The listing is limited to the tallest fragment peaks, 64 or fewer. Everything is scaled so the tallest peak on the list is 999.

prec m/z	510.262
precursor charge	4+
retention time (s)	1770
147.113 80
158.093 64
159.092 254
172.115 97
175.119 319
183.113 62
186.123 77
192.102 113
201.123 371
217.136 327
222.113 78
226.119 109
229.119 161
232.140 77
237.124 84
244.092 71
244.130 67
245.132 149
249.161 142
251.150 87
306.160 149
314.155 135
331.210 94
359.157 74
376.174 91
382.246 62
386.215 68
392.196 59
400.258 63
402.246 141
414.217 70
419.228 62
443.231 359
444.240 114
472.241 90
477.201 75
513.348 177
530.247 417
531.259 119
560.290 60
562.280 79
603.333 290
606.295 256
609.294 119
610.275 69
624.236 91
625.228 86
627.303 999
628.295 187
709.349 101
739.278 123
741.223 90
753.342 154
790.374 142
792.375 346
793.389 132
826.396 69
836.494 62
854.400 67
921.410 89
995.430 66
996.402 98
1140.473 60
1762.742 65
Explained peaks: a2 217.14 | y1 175.12 | y4 513.35 | b2 245.13 | b3 376.17 | y1-NH3 158.09
Proposed sequence: MIMIQDSNAPTAHDKPLR
Match confidence: 60%
Other possibilities: another sequence or form (prob. 40%)
Neutral mass: 2037.019 Da

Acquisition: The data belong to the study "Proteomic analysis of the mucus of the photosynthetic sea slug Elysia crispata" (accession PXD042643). The sample originates from Elysia crispata. Experimental condition: material: mucus; time: adult. Protein cleavage by trypsin. Instrument used: Q Exactive. Fragmentation used: HCD.